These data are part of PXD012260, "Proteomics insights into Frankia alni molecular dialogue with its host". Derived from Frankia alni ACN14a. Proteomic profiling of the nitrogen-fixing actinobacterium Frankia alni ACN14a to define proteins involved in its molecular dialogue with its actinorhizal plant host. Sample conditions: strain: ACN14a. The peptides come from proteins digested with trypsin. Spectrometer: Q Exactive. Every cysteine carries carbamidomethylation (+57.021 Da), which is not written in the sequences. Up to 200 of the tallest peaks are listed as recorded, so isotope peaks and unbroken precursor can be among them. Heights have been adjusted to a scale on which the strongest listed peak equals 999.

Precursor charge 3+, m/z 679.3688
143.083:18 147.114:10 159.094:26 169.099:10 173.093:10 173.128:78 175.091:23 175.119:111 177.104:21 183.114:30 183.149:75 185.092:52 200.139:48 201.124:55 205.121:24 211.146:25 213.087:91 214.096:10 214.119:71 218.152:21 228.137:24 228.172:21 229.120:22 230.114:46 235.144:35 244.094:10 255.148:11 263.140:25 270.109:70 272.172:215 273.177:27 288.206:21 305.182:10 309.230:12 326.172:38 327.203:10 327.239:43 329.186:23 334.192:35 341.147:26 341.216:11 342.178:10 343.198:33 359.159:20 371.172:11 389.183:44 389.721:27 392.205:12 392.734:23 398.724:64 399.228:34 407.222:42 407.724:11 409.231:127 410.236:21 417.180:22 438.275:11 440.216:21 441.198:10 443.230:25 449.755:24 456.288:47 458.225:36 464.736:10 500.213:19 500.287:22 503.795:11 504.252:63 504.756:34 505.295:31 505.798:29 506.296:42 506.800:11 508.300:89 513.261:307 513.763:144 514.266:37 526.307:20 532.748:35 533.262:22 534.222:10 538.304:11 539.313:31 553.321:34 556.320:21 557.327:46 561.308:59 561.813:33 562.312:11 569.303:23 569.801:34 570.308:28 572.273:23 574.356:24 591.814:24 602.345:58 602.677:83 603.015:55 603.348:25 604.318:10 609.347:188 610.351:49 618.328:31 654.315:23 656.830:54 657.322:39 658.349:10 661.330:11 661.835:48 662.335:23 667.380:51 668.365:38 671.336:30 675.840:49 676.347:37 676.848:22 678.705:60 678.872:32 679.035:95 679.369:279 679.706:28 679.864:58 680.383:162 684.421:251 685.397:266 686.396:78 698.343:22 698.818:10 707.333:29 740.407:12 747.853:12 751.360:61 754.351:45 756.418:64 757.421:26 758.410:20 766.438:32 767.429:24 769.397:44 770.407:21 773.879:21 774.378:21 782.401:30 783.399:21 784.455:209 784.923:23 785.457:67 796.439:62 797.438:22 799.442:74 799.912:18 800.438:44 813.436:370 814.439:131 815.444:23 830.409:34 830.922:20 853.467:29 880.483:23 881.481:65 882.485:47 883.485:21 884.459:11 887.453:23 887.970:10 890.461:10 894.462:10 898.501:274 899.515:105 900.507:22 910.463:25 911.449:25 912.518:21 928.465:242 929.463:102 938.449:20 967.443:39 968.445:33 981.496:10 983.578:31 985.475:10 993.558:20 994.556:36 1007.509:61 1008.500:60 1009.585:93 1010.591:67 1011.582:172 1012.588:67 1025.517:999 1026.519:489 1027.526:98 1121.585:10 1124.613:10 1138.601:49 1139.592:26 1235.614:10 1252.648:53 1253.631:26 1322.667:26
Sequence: KVVETQVNLPDGFTVHPR (99%)
Mods: none | Calculated monoisotopic mass: 2035.0851 Da | Error: -0.2 ppm | Protein: 2-oxoglutarate dehydrogenase, E1 component (SucA) (sucA, Q0RD67) | Location: 903-920 | Taxon: Frankia alni | Measured neutral mass: 2035.085 Da | Stretches of unproven order: K1-V2
Fragment ions:
175.12 y_1+
185.09 internal-PD-CO
200.14 internal-QV-CO
205.12 y_3++
211.15 b_2-NH3+
213.09 internal-PD
214.12 internal-VN
228.14 internal-QV
228.17 b_2+
229.12 internal-VE
230.11 internal-TQ
255.15 y_2-NH3+
270.11 internal-PDG
272.17 y_2+
273.18 y_2+ iso1
305.18 y_5++
309.23 b_3-H2O+
326.17 internal-LPD
327.20 internal-VNL
327.24 b_3+
334.19 b_6-H2O++
341.15 internal-ETQ-H2O
342.18 internal-QVN
343.20 b_6++
359.16 internal-ETQ
392.21 y_3-NH3+
392.73 b_7++
407.22 y_7++
407.72 y_7++ iso1
409.23 y_3+
410.24 y_3+ iso1
417.18 internal-PDGF
438.28 b_4-H2O+
440.22 internal-NLPD
449.76 b_8++
456.29 b_4+
458.23 internal-VETQ
464.74 y_8++
504.25 y_9-H2O++
504.76 y_9-H2O++ iso1
506.30 b_9++
506.80 b_9++ iso1
508.30 y_4+
513.26 y_9++
513.76 y_9++ iso1
514.27 y_9++ iso2
539.31 b_5-H2O+
557.33 b_5+
569.80 y_10++
570.31 y_10++ iso1
609.35 y_5+
610.35 y_5+ iso1
667.38 b_6-H2O+
668.37 b_6-NH3+
679.37 prec+++
679.71 prec+++ iso1
685.40 b_6+
686.40 b_6+ iso1
756.42 y_6+
757.42 y_6+ iso1
766.44 b_7-H2O+
767.43 b_7-NH3+
782.40 y_14-NH3++
784.46 b_7+
785.46 b_7+ iso1
813.44 y_7+
814.44 y_7+ iso1
815.44 y_7+ iso2
880.48 b_8-H2O+
881.48 b_8-NH3+
898.50 b_8+
910.46 y_8-H2O+
911.45 y_8-NH3+
928.47 y_8+
929.46 y_8+ iso1
994.56 b_9-NH3+
1007.51 y_9-H2O+
1011.58 b_9+
1012.59 b_9+ iso1
1025.52 y_9+
1026.52 y_9+ iso1
1027.53 y_9+ iso2
1121.59 y_10-NH3+
1138.60 y_10+
1235.61 y_11-NH3+
1252.65 y_11+
Probably mixed in: SIAAEQDPDVEIAGDHLTR, charge 3, m/z 679.67; its peaks: b_2+ 201.12, y_4+ 526.31, y_7+ 769.40, y_8+ 882.49, y_12+ 1322.67